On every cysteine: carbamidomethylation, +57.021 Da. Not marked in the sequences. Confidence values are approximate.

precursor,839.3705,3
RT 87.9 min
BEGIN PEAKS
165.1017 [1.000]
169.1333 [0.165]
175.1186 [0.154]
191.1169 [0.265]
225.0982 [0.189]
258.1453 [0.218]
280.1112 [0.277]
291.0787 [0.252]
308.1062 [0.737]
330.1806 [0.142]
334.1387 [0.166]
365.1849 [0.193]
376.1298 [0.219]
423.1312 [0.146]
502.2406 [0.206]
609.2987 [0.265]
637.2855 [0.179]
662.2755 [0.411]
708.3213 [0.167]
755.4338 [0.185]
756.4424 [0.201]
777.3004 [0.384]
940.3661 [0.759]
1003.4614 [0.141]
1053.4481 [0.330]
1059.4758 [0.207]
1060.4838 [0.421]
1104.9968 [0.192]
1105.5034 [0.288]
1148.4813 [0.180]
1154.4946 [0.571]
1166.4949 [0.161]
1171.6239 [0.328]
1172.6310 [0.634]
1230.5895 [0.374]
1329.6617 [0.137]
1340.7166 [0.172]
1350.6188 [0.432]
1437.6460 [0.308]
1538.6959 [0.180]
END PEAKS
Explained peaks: y3+ (365.1849), y4+ (502.2406), y5+ (662.2755), y6+ (777.3004), y7+ (940.3661), y8+ (1053.4481), y9+ (1154.4946), y11+ (1350.6188), y12+ (1437.6460), y13+ (1538.6959), y19++ (1104.9968), b2+ (308.1062), b10+ (1166.4949), b10-H2O+ (1148.4813), a2+ (280.1112), int. SH (225.0982), int. FDA (334.1387), int. CFD (423.1312), y19++ 13C (1105.5034)
What it could be:
* FCFDAISHTSPVTLYDCHSMK: 99%
Modified residues: only the fixed ones | Theoretical neutral mass: 2515.0970 Da | Precursor error: -2.9 ppm | Intensity explained: 51% | Backbone bonds with an ion: 11 of 20 | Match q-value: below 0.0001 | Protein: Polypeptide N-acetylgalactosaminyltransferase 10 (GALNT10, Q86SR1) | Position in protein: 522-542 | Observed mass: 2515.090 Da | Residues whose order the peaks leave open: F1-C2, F3-H8, P11-V12, S19-K21

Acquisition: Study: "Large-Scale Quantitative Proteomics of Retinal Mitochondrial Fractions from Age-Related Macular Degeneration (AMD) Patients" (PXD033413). Source organism: Homo sapiens. Experimental condition: material: retinal pigment epithelium, organelle-enriched fraction; clinical group: no AMD (Minnesota Grading System stage 1). Proteolysis: trypsin. These spectra were measured on Orbitrap Fusion Lumos.